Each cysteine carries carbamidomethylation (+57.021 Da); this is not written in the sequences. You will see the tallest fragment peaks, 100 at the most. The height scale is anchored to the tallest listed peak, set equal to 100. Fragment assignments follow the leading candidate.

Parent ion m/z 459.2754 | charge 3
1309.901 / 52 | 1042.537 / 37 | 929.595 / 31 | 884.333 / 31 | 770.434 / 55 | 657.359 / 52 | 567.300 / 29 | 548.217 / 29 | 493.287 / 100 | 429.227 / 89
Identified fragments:
y6	657.36
y7	770.43
b4	493.29
Peptide candidates:
  KVQHLLDLPNAK [90%]
PTMs: none
Formula: C62H106N18O17
Theoretical neutral mass: 1374.7983 Da
Error: +4.4 ppm
Backbone bonds with an ion: 3 of 11
Neutral mass: 1374.804 Da
Order not fixed by the main ion series: K1-H4, D7-K12

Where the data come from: The sample is from Arabidopsis thaliana. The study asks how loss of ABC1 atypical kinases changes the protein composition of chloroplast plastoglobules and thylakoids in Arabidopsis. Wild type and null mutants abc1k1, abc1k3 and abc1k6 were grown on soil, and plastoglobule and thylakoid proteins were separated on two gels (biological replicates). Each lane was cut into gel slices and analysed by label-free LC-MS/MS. Sample conditions: strain: Col-0; time: 2.5 weeks growth; medium: soil, 16 hour photoperiod. Proteolytic enzyme: trypsin. Which instrument? Q Exactive.